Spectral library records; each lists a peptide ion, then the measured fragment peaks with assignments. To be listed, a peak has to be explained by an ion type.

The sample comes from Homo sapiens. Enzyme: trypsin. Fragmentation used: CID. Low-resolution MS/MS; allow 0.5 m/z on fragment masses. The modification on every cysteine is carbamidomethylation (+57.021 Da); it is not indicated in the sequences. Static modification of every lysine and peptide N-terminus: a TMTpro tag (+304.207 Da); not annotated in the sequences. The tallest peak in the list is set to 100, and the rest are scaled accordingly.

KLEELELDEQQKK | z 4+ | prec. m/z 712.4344
(451.4,45) "y1"
(452.5,8) "y1+i"
(555.0,34) "b4^2"
(635.1,78) "y5^2"
(676.1,63) "b6^2"
(692.6,40) "y6^2"
(732.7,22) "b7^2"
(749.0,27) "y7^2"
(790.4,100) "b8^2"
(813.5,23) "y8^2"
(999.1,15) "y11^2"
Estimated probability: 99%

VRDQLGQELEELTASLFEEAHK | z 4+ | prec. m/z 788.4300
(451.4,91) "y1"
(452.4,13) "y1+i"
(570.4,9) "y2-18"
(588.5,91) "y2"
(589.4,22) "y2+i"
(616.2,28) "b8^2"
(641.4,13) "y3-18 or y14^3"
(659.6,27) "y3"
(672.5,20) "b9^2"
(737.2,62) "b10^2"
(770.6,20) "y4-18"
(775.7,19) "y11^2 or a4"
(801.8,100) "b11^2"
(840.4,25) "y12^2"
(858.2,63) "b12^2"
(901.2,38) "b21^3"
(904.7,27) "y13^2"
(908.8,37) "b13^2"
(917.7,13) "y5"
(944.4,25) "b14^2"
(987.8,42) "b15^2"
(1064.8,17) "y6"
(1117.8,20) "b17^2"
Estimated probability: 99%